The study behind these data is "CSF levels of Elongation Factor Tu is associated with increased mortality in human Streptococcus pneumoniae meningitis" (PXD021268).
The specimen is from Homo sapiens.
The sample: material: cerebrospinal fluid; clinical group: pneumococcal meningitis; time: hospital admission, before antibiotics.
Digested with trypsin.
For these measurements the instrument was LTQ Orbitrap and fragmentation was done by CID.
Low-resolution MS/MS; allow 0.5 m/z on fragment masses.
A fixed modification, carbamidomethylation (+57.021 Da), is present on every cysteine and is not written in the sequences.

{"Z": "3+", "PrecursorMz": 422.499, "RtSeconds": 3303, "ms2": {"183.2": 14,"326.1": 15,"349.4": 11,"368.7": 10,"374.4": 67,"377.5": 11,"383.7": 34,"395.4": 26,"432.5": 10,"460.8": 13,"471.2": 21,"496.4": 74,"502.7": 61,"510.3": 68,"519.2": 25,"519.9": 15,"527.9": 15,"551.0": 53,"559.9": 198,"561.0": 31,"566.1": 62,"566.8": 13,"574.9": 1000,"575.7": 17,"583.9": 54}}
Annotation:
* 574.9 = b6+
* 559.9 = b11++
* 374.4 = b8++
* 502.7 = b10++
* 519.2 = y4+
* 575.7 = b6+ M+1
Top hit: SEEGGDGDEKDK (confidence 90%)
PTMs: none; Calculated mass: 1264.5055 Da; Explained intensity: 71%; Measured neutral mass: 1264.475 Da; Residues the ladder does not order: S1-D6, G7-D8, E9-K10